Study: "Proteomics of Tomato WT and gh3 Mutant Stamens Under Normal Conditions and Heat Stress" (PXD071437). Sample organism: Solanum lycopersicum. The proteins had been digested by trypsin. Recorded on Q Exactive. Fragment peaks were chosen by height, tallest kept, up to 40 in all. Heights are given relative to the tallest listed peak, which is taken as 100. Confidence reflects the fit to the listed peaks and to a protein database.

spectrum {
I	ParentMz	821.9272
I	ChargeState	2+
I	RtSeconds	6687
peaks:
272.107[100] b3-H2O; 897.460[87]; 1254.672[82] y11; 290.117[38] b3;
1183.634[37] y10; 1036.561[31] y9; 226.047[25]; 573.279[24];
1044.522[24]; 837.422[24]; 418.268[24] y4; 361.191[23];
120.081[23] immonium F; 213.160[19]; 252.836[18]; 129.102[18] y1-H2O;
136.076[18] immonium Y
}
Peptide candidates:
  MSAVAFNYILDALSK - 0.90
Modified residues: none
Monoisotopic mass: 1641.8436 Da
Precursor error: -2.3 ppm
Backbone bonds with an ion: 5 of 14
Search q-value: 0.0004
From protein: Pentacotripeptide-repeat region of PRORP domain-containing protein (LOC101257545, A0A3Q7FKM6)
Location: 314-328
Taxon: Solanum lycopersicum
Residues the ladder does not order: M1-A3, N7-D11, A12-K15